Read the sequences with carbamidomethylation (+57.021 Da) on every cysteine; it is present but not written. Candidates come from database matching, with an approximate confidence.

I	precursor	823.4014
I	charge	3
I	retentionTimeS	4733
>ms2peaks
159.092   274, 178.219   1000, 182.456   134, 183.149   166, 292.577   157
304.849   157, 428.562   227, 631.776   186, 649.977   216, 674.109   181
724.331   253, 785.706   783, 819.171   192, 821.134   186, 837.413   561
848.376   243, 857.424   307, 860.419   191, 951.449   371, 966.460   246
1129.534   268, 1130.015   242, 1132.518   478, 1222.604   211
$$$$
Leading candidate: LPGGLEPKGELDCHQLADSFRE (tentative)
Explained peaks:
y6	724.331
y7	837.413
y16++	951.449
y20++	1129.534
y21+++	785.706
a2	183.149

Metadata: Organism: Macaca mulatta. Sample details: material: depleted plasma; health: cortical injury of primary motor cortex; time: 14 days after injury (before second infusion). The protease here was trypsin. The instrument in this experiment was Orbitrap Fusion Lumos; ions were fragmented by HCD.